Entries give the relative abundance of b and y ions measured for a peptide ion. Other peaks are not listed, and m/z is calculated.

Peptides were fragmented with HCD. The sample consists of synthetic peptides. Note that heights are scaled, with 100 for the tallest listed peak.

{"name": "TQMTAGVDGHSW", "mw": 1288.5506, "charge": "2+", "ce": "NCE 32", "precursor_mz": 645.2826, "mz_values": [205.097, 230.114, 292.129, 361.154, 429.188, 462.202, 486.210, 601.237, 700.305, 757.326, 828.363, 929.411, 1060.452], "intensity_values": [5, 100, 5, 10, 12, 3, 13, 19, 4, 30, 25, 27, 30], "assignment": ["y1", "b2", "y2", "b3", "y3", "b4", "y4", "y5", "y6", "y7", "y8", "y9", "y10"]}

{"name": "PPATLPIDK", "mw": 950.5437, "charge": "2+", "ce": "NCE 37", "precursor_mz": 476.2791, "mz_values": [147.113, 195.113, 262.140, 266.150, 367.198, 375.224, 427.753, 472.277, 480.282, 577.334, 585.361, 686.408, 690.419, 757.445, 805.445, 854.498], "intensity_values": [29, 5, 52, 10, 14, 5, 21, 100, 52, 4, 10, 19, 4, 24, 4, 21], "assignment": ["y1", "b2", "y2", "b3", "b4", "y3", "y8 2+", "y4", "b5", "b6", "y5", "y6", "b7", "y7", "b8", "y8"]}

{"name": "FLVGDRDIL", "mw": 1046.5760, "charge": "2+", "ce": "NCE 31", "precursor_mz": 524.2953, "mz_values": [132.102, 245.186, 261.160, 394.219, 516.314, 631.341, 688.362, 787.431, 803.405, 900.515, 916.489], "intensity_values": [15, 3, 40, 4, 4, 5, 53, 100, 7, 11, 5], "assignment": ["y1", "y2", "b2", "y7 2+", "y4", "y5", "y6", "y7", "b7", "y8", "b8"]}

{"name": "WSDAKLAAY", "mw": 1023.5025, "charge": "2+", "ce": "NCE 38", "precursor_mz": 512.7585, "mz_values": [182.081, 253.118, 389.146, 437.239, 460.183, 565.334, 588.278, 636.372, 701.362, 751.398, 772.399, 838.430, 843.436], "intensity_values": [100, 31, 8, 2, 7, 12, 2, 9, 4, 5, 3, 9, 1], "assignment": ["y1", "y2", "b3", "y4", "b4", "y5", "b5", "y6", "b6", "y7", "b7", "y8", "b8"]}

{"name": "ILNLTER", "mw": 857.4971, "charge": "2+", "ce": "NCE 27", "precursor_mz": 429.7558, "mz_values": [175.119, 227.175, 304.162, 341.218, 373.214, 405.209, 518.293, 632.336, 745.420], "intensity_values": [5, 19, 2, 7, 2, 12, 14, 100, 26], "assignment": ["y1", "b2", "y2", "b3", "y6 2+", "y3", "y4", "y5", "y6"]}

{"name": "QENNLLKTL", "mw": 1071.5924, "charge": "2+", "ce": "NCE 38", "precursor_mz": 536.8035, "mz_values": [132.102, 233.150, 258.108, 361.245, 372.151, 474.329, 486.194, 587.413, 599.278, 701.456, 712.362, 815.499, 944.541], "intensity_values": [56, 100, 18, 90, 8, 27, 13, 8, 10, 3, 6, 6, 2], "assignment": ["y1", "y2", "b2", "y3", "b3", "y4", "b4", "y5", "b5", "y6", "b6", "y7", "y8"]}